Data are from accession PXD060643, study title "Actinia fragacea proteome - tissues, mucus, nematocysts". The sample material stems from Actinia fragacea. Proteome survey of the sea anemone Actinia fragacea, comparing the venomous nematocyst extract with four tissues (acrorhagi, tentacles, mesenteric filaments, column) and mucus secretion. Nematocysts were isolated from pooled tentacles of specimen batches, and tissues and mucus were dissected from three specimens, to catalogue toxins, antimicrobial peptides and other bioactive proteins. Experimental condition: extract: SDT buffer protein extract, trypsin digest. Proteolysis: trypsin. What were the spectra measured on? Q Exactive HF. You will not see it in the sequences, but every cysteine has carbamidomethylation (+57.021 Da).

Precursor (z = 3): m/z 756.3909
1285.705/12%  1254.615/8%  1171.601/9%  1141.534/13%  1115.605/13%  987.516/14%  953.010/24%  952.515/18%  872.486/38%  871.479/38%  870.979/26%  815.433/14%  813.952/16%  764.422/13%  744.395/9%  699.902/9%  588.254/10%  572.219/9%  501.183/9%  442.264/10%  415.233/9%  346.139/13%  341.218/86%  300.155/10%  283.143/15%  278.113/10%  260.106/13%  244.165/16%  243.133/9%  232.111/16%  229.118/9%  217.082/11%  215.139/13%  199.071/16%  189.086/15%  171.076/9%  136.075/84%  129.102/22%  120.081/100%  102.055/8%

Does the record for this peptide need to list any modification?
None to report.

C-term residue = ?
Lysine [K].

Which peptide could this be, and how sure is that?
{"ESFYNVELGIKDPSVFTPPK": "very strong"}

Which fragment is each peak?
| m/z | ion |
|---|---|
| 102.06 | a1 |
| 120.08 | imm(F) |
| 129.10 | y1-18 |
| 136.08 | imm(Y) |
| 189.09 | a2 |
| 199.07 | b2-18 |
| 215.14 | int(EL-28) |
| 217.08 | b2 |
| 229.12 | int(VE) |
| 243.13 | int(EL) |
| 244.17 | y2 |
| 278.11 | int(YN) |
| 300.16 | int(ELG) |
| 341.22 | y3 |
| 346.14 | b3-18 |
| 442.26 | y4 |
| 699.90 | y13^2+ |
| 764.42 | y14^2+ |
| 813.95 | y15^2+ |
| 870.98 | y16^2+ |
| 871.48 | y16^2+ iso1 |
| 872.49 | y8 |
| 952.52 | y17^2+ |
| 953.01 | y17^2+ iso1 |
| 987.52 | y9 |
| 1115.61 | y10 |
| 1285.71 | y12 |

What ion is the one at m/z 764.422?
Assignment for m/z 764.422: y14^2+, i.e. the last 14 residues (ELGIKDPSVFTPPK), charge 2+.

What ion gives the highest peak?
m/z 120.081 represents imm(F), namely the immonium ion of phenylalanine.

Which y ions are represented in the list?
y2, y3, y4, y8, y9, y10, y12, y13, y14, y15, y16 and y17.